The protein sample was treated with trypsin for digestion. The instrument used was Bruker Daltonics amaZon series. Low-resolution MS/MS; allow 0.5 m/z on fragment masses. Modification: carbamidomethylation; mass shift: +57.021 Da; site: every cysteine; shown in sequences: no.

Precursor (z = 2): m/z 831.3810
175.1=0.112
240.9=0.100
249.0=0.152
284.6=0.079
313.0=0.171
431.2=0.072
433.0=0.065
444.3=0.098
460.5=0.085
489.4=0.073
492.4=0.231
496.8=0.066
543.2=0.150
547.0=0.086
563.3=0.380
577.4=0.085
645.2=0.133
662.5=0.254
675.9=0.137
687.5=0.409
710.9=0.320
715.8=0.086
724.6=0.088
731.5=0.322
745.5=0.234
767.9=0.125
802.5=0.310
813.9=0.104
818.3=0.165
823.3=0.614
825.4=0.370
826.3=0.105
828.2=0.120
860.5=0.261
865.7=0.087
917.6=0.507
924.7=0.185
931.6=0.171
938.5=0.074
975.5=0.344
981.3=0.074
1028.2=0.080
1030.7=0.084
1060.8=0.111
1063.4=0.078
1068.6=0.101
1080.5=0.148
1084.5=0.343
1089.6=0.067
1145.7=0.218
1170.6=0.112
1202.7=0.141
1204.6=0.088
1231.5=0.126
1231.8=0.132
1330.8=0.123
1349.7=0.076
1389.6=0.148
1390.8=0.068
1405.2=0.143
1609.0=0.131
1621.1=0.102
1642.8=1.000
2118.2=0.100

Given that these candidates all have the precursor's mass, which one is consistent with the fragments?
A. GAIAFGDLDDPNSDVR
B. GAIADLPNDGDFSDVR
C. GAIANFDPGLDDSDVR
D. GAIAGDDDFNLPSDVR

Answer: A
Matched b and y ions stand at 14 for A, 6 for B, 5 for C and 6 for D.

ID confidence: near certain
Peak labels: p-17^2 (823.3), y8 (917.6), y6 (687.5), b10 (975.5), y13^2 (710.9), y7 (802.5), b9 (860.5), b8 (745.5), y10 (1145.7), y11 (1202.7), y1 (175.1), b5 (460.5), y9 (1030.7), y12 (1349.7), a6 (489.4)